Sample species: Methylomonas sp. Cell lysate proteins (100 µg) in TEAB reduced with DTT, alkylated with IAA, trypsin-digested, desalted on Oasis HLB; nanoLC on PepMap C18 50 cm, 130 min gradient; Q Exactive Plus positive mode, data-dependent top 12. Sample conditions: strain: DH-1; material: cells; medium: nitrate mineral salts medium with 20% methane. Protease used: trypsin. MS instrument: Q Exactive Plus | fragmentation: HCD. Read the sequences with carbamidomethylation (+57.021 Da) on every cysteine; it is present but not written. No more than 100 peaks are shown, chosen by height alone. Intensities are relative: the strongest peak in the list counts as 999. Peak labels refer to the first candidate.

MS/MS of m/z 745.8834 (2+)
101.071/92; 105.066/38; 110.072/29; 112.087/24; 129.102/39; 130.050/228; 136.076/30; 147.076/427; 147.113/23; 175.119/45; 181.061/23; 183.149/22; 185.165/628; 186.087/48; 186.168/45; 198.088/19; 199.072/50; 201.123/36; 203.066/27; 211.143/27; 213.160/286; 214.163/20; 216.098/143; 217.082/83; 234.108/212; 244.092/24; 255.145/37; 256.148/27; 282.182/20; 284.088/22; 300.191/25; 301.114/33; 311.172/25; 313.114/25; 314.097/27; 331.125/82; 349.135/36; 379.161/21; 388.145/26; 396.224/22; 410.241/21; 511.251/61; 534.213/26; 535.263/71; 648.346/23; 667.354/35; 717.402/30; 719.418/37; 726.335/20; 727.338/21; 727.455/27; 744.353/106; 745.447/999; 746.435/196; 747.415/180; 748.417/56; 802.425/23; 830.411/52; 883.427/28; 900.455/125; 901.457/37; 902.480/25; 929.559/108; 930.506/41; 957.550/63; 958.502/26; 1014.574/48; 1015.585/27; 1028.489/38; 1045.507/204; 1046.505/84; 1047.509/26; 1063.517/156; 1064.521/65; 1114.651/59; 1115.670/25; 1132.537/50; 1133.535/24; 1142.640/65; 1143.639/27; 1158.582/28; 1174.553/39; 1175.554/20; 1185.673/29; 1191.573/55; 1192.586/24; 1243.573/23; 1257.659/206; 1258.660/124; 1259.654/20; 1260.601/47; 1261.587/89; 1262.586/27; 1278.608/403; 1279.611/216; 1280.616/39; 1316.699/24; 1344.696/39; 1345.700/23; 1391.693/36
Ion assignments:
147.076: y1
234.108: y2
349.135: y3
534.213: y5
900.455: y8
1063.517: y9
1191.573: y10
1278.608: y11
1391.693: y12
213.160: b2
300.191: b3
957.550: b8
1014.574: b9
1142.640: b10
1257.659: b11
1344.696: b12
130.050: y1-NH3
216.098: y2-H2O
217.082: y2-NH3
331.125: y3-H2O
726.335: y7-H2O
883.427: y8-NH3
1045.507: y9-H2O
1174.553: y10-NH3
1260.601: y11-H2O
1261.587: y11-NH3
282.182: b3-H2O
410.241: b4-H2O
185.165: a2
929.559: a8
1316.699: a12
183.149: internal PL-CO
186.087: internal GQ
201.123: internal LS
203.066: internal DS
211.143: internal PL
244.092: internal QD
301.114: internal GQD
379.161: internal SQY
388.145: internal GQDS
396.224: internal PLGQ
511.251: internal PLGQD
535.263: internal SQYR
101.071: immonium Q
112.087: immonium R-NH3
136.076: immonium Y
186.168: a2 isotope
214.163: b2 isotope
901.457: y8 isotope
1015.585: b9 isotope
1046.505: y9-H2O isotope
1047.509: y9-H2O 2nd isotope
1064.521: y9 isotope
1143.639: b10 isotope
1175.554: y10-NH3 isotope
1192.586: y10 isotope
1258.660: b11 isotope
1259.654: b11 2nd isotope
1262.586: y11-NH3 isotope
1279.611: y11 isotope
1280.616: y11 2nd isotope
1345.700: b12 isotope
Putative peptide: VLSQYRPLGQDSQ
Certainty: very strong, 99%
Modifications: none; Molecular formula: C64H103N19O22; Theoretical neutral mass: 1489.7525 Da; Matched intensity: 67%; Observed mass: 1489.752 Da; Order taken from the database: R6-L8